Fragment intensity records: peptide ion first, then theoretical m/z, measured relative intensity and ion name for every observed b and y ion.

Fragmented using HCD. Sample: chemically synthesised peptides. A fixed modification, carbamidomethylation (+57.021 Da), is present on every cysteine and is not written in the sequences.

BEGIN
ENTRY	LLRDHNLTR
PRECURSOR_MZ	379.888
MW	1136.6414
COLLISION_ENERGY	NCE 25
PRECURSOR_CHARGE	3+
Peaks
x 175.119 i 0.160 annotation y1
x 195.129 i 0.020 annotation y3^2+
x 227.175 i 0.020 annotation b2
x 249.655 i 0.020 annotation b4^2+
x 252.150 i 0.020 annotation y4^2+
x 276.167 i 0.280 annotation y2
x 318.185 i 0.450 annotation b5^2+
x 320.680 i 0.140 annotation y5^2+
x 375.206 i 0.450 annotation b6^2+
x 378.193 i 0.030 annotation y6^2+
x 383.277 i 0.010 annotation b3
x 389.251 i 0.470 annotation y3
x 431.748 i 0.080 annotation b7^2+
x 456.244 i 0.350 annotation y7^2+
x 482.272 i 0.020 annotation b8^2+
x 498.303 i 0.170 annotation b4
x 503.294 i 0.680 annotation y4
x 512.786 i 1.000 annotation y8^2+
x 635.362 i 0.250 annotation b5
x 640.353 i 0.030 annotation y5
x 749.405 i 0.040 annotation b6
x 755.379 i 0.010 annotation y6
END

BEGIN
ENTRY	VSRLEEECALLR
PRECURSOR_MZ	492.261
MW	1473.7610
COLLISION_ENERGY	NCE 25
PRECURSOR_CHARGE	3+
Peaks
x 175.119 i 0.120 annotation y1
x 187.108 i 0.030 annotation b2
x 201.147 i 0.030 annotation y3^2+
x 236.666 i 0.030 annotation y4^2+
x 288.203 i 0.340 annotation y2
x 293.171 i 0.050 annotation b5^2+
x 316.681 i 0.220 annotation y5^2+
x 343.209 i 0.040 annotation b3
x 357.693 i 0.100 annotation b6^2+
x 381.202 i 0.030 annotation y6^2+
x 401.287 i 0.610 annotation y3
x 422.214 i 0.200 annotation b7^2+
x 456.293 i 0.050 annotation b4
x 472.324 i 1.000 annotation y4
x 502.229 i 0.140 annotation b8^2+
x 537.748 i 0.050 annotation b9^2+
x 585.336 i 0.230 annotation b5
x 632.355 i 0.810 annotation y5
x 644.838 i 0.130 annotation y10^2+
x 688.354 i 0.720 annotation y11^2+
x 714.378 i 0.420 annotation b6
x 761.397 i 0.180 annotation y6
x 843.421 i 0.470 annotation b7
x 890.440 i 0.070 annotation y7
x 1003.451 i 0.060 annotation b8
x 1074.488 i 0.080 annotation b9
END

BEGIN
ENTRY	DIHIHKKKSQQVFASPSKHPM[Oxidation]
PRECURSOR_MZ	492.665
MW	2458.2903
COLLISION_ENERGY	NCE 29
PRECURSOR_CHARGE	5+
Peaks
x 166.053 i 0.222 annotation y1
x 229.118 i 0.083 annotation b2
x 263.106 i 1.000 annotation y2
x 356.676 i 0.444 annotation y6^2+
x 366.177 i 0.139 annotation b3
x 400.192 i 0.111 annotation y7^2+
x 405.903 i 0.056 annotation b10^3+
x 435.711 i 0.056 annotation y8^2+
x 448.590 i 0.139 annotation b11^3+
x 479.261 i 0.056 annotation b4
x 481.612 i 0.500 annotation b12^3+
x 509.245 i 0.333 annotation y9^2+
x 528.260 i 0.083 annotation y4
x 530.635 i 0.222 annotation b13^3+
x 554.314 i 0.556 annotation b14^3+
x 572.635 i 0.056 annotation y15^3+
x 583.325 i 0.278 annotation b15^3+
x 608.352 i 0.083 annotation b10^2+
x 615.292 i 0.167 annotation y5
x 616.320 i 0.111 annotation b5
x 622.808 i 0.083 annotation y11^2+
x 672.381 i 0.111 annotation b11^2+
x 712.345 i 0.250 annotation y6
x 721.915 i 0.139 annotation b12^2+
x 795.449 i 0.056 annotation b13^2+
x 799.377 i 0.056 annotation y7
x 830.968 i 0.083 annotation b14^2+
x 874.484 i 0.056 annotation b15^2+
x 966.526 i 0.028 annotation b17^2+
END

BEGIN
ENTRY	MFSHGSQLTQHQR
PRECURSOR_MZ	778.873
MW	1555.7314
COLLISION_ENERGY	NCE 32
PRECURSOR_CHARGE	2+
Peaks
x 175.119 i 0.180 annotation y1
x 279.116 i 0.070 annotation b2
x 303.178 i 0.130 annotation y2
x 440.236 i 0.120 annotation y3
x 503.207 i 0.080 annotation b4
x 527.773 i 0.110 annotation y9^2+
x 560.229 i 0.080 annotation b5
x 568.295 i 0.110 annotation y4
x 596.302 i 0.620 annotation y10^2+
x 639.819 i 0.500 annotation y11^2+
x 669.343 i 0.180 annotation y5
x 713.353 i 0.150 annotation y12^2+
x 775.319 i 0.080 annotation b7
x 782.427 i 0.170 annotation y6
x 910.485 i 0.180 annotation y7
x 997.517 i 0.310 annotation y8
x 1054.539 i 1.000 annotation y9
x 1191.598 i 0.170 annotation y10
x 1254.568 i 0.090 annotation b11
x 1278.630 i 0.170 annotation y11
x 1382.627 i 0.060 annotation b12
END

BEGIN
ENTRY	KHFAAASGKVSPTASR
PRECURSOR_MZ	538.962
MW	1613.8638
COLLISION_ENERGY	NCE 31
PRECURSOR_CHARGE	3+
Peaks
x 175.119 i 0.066 annotation y1
x 262.151 i 0.011 annotation y2
x 266.161 i 0.198 annotation b2
x 309.664 i 0.055 annotation y6^2+
x 333.188 i 0.044 annotation y3
x 385.701 i 0.033 annotation b8^2+
x 413.230 i 0.099 annotation b3
x 423.246 i 0.055 annotation y8^2+
x 434.236 i 0.066 annotation y4
x 449.748 i 0.231 annotation b9^2+
x 451.756 i 0.055 annotation y9^2+
x 484.267 i 0.110 annotation b4
x 495.272 i 0.088 annotation y10^2+
x 499.283 i 0.176 annotation b10^2+
x 530.791 i 0.099 annotation y11^2+
x 531.289 i 0.824 annotation y5
x 542.799 i 0.110 annotation b11^2+
x 555.304 i 0.055 annotation b5
x 566.309 i 0.165 annotation y12^2+
x 601.828 i 0.319 annotation y13^2+
x 618.321 i 1.000 annotation y6
x 626.341 i 0.077 annotation b6
x 675.362 i 0.857 annotation y14^2+
x 713.373 i 0.066 annotation b7
x 717.389 i 0.538 annotation y7
x 743.892 i 0.396 annotation y15^2+
x 770.394 i 0.143 annotation b8
x 845.484 i 0.033 annotation y8
x 898.489 i 0.055 annotation b9
x 902.505 i 0.055 annotation y9
x 989.537 i 0.066 annotation y10
x 1060.575 i 0.033 annotation y11
x 1131.612 i 0.022 annotation y12
x 1202.649 i 0.022 annotation y13
END

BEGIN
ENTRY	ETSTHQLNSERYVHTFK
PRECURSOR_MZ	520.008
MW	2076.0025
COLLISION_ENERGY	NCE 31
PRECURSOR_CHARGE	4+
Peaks
x 147.113 i 0.390 annotation y1
x 231.098 i 0.050 annotation b2
x 266.648 i 0.060 annotation y4^2+
x 294.181 i 0.280 annotation y2
x 389.537 i 0.050 annotation y9^3+
x 395.229 i 0.310 annotation y3
x 427.551 i 0.040 annotation y10^3+
x 456.215 i 0.020 annotation b8^2+
x 465.246 i 0.040 annotation y11^3+
x 475.764 i 0.050 annotation y7^2+
x 507.932 i 0.020 annotation y12^3+
x 532.288 i 0.130 annotation y4
x 540.285 i 0.100 annotation y8^2+
x 553.618 i 0.760 annotation y13^3+
x 561.601 i 0.030 annotation b14^3+
x 583.801 i 0.610 annotation y9^2+
x 587.301 i 0.360 annotation y14^3+
x 616.311 i 1.000 annotation y15^3+
x 640.823 i 0.740 annotation y10^2+
x 644.306 i 0.130 annotation b16^3+
x 649.994 i 0.240 annotation y16^3+
x 697.365 i 0.310 annotation y11^2+
x 723.834 i 0.020 annotation b12^2+
x 761.394 i 0.390 annotation y12^2+
x 829.924 i 0.150 annotation y13^2+
x 841.898 i 0.030 annotation b14^2+
x 880.447 i 0.030 annotation y14^2+
END

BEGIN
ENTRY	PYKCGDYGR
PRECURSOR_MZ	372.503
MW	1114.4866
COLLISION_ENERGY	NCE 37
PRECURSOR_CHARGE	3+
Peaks
x 175.119 i 0.280 annotation y1
x 232.140 i 0.300 annotation y2
x 261.123 i 0.060 annotation b2
x 395.204 i 1.000 annotation y3
x 428.193 i 0.060 annotation y7^2+
x 510.231 i 0.100 annotation y4
x 549.249 i 0.010 annotation b4
x 567.252 i 0.290 annotation y5
x 727.283 i 0.740 annotation y6
x 855.378 i 0.050 annotation y7
END

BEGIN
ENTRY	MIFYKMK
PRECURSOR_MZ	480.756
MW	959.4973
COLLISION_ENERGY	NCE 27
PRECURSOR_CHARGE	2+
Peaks
x 147.113 i 0.080 annotation y1
x 245.132 i 0.240 annotation b2
x 278.153 i 0.050 annotation y2
x 358.694 i 0.060 annotation y5^2+
x 392.200 i 0.030 annotation b3
x 406.248 i 0.070 annotation y3
x 415.236 i 0.050 annotation y6^2+
x 569.312 i 0.160 annotation y4
x 683.359 i 0.020 annotation b5
x 716.380 i 1.000 annotation y5
x 814.399 i 0.020 annotation b6
x 829.464 i 0.210 annotation y6
END